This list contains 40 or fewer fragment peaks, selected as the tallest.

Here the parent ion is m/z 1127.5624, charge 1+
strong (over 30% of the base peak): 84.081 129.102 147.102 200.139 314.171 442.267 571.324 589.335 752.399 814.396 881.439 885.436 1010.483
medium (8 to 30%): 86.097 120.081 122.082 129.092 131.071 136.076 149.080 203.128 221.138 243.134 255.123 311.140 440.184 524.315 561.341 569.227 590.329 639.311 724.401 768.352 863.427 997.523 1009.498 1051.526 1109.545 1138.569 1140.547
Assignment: IEAKFYEEV (firm, 99%)
PTMs: none | Elemental formula: C53H78N10O17 | Calculated mass: 1126.5546 Da | Precursor error: +0.4 ppm | Bonds covered: 7 of 8 | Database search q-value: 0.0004 | Measured neutral mass: 1126.555 Da
Fragment annotation: 84.08 imm K-NH3; 86.10 imm L/I; 120.08 imm F; 136.08 imm Y; 200.14 internal-AK; 243.13 b2; 311.14 internal-FY; 314.17 b3; 440.18 internal-FYE; 442.27 b4; 561.34 a5; 569.23 internal-FYEE; 571.32 b5-H2O; 589.34 b5; 724.40 a6; 752.40 b6; 814.40 y6; 863.43 b7-H2O; 881.44 b7; 885.44 y7; 1010.48 b8; 1109.55 precursor-H2O

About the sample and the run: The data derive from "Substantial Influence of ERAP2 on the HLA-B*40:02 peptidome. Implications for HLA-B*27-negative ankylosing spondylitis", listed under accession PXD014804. Taxon: Homo sapiens. Conditions of this sample: strain: HMy2.C1R transfected with HLA-B*40:02; material: B lymphoblastoid cells; extract: HLA class I-bound peptides (W6/32 immunoaffinity, acid elution). No protease was added before measurement. Fragmentation was carried out by HCD, with Q Exactive as the instrument.